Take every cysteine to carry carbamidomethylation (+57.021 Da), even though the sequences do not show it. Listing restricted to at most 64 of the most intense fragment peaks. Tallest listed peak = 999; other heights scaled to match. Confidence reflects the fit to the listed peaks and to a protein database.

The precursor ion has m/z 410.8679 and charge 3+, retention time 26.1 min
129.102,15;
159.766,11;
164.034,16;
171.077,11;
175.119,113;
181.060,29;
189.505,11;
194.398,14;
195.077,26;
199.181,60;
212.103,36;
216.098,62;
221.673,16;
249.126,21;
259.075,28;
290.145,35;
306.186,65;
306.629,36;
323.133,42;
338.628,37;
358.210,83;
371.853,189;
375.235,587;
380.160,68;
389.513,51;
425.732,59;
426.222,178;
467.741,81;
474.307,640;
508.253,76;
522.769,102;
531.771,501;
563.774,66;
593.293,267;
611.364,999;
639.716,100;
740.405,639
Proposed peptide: SQM[Oxidation]QEHVSLR
Match probability: 0.99
Modifications: oxidation on M3
Elemental formula: C49H83N17O18S
Monoisotopic mass: 1229.5823 Da
Backbone bonds with an ion: 6 of 9
Protein match: Collagen alpha-1(VI) chain (COL6A1, P12109)
Cleavage: one end was not made by the enzyme
Stretches of unproven order: S1-Q2, M3-Q4, S8-L9
Peak annotations: y1+ at 175.119, b2+ at 216.098, y5++ at 306.186, y3-NH3+ at 358.210, y3+ at 375.235, y7-H2O++ at 425.732, y7-NH3++ at 426.222, y4+ at 474.307, y8++ at 508.253, y9-NH3++ at 563.774, y5+ at 611.364, y6+ at 740.405

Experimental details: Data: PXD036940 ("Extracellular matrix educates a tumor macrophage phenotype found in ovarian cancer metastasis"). Source organism: Homo sapiens. The sample: clinical group: ovarian cancer metastasis; extract: ECM enrichment, urea solubilization, trypsin digest. Protein cleavage by trypsin. The mass spectrometer used for acquisition was Q Exactive.